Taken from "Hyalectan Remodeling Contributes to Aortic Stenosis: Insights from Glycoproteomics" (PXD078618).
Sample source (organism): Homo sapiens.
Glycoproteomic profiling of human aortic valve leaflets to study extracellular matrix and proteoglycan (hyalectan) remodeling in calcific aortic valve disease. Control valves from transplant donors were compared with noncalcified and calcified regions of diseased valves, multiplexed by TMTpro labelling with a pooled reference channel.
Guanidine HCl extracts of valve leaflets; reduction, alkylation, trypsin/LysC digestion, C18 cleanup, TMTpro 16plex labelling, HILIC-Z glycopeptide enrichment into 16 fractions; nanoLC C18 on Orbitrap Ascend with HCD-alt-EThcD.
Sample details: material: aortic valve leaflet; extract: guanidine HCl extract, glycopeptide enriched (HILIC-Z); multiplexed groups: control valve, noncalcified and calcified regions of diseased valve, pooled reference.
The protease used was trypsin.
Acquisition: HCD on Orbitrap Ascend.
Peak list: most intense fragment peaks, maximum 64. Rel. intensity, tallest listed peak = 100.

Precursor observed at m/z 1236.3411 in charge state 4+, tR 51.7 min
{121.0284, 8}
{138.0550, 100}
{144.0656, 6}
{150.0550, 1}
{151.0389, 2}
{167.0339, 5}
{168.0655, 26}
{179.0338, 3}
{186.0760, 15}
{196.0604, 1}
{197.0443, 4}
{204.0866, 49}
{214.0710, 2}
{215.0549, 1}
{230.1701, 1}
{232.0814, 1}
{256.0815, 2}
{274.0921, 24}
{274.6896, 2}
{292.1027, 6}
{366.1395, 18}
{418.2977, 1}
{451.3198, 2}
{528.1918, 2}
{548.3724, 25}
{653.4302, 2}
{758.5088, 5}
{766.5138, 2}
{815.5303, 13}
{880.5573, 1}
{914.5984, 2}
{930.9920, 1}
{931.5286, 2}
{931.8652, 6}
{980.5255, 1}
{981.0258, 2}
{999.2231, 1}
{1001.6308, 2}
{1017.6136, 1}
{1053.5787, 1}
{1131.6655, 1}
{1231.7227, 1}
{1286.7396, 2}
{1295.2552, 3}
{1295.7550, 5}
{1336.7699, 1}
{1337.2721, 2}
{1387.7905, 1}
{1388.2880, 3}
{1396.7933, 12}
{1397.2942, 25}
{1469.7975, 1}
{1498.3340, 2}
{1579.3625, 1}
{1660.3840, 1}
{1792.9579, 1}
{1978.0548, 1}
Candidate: no confident match
Measured neutral mass: 4941.335 Da